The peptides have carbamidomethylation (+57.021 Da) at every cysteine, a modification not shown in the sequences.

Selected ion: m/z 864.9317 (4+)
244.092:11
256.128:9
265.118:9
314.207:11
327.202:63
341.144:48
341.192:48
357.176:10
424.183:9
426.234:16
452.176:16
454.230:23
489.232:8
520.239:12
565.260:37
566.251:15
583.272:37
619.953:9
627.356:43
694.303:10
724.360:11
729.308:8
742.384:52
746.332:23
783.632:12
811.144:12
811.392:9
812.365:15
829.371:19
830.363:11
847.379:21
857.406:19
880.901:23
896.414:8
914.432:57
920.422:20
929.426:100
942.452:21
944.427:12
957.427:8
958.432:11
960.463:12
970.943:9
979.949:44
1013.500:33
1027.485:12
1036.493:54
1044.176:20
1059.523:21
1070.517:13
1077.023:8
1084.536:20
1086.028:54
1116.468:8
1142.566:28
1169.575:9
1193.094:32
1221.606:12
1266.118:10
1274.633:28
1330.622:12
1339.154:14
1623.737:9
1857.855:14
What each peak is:
internal-EN	244.092
internal-YT	265.118
internal-TIV	314.207
b3	327.202
internal-PEN	341.144
y3	341.192
internal-ENL	357.176
internal-VQPE	454.230
internal-NLEY	520.239
internal-PENLE	583.272
y18³⁺	619.953
y6	627.356
y21³⁺	724.360
y7	742.384
internal-PENLEY	746.332
y16²⁺	812.365
y8	857.406
y17²⁺	880.901
y9-H2O	896.414
y9	914.432
y18-H2O²⁺	920.422
y18²⁺	929.426
y19-H2O²⁺	970.943
y19²⁺	979.949
y10	1013.500
y20-H2O²⁺	1027.485
y20²⁺	1036.493
y29³⁺	1044.176
y21-H2O²⁺	1077.023
y11	1084.536
y21²⁺	1086.028
y22²⁺	1142.566
y23²⁺	1193.094
y12	1221.606
y24-NH3²⁺	1266.118
y24²⁺	1274.633
y25-NH3²⁺	1330.622
y25²⁺	1339.154
y16	1623.737
y18	1857.855
Leading candidate: VVQPENLEYTIVITPHSGEEHAVGN[Deamidated]DTGKHGK
How sure: 0.99
Modified residues: deamidation on N25; Formula: C150H234N42O52; Monoisotopic mass: 3455.6957 Da; Precursor error: +0.6 ppm; Explained intensity: 77%; Observed mass: 3455.698 Da; Stretches of unproven order: V1-Q3, P4-L7, S17-E20, T27-K29, H30-K32

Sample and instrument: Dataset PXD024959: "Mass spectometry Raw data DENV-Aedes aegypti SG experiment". Organisms in this study: Aedes aegypti and Dengue virus. Digest: trypsin.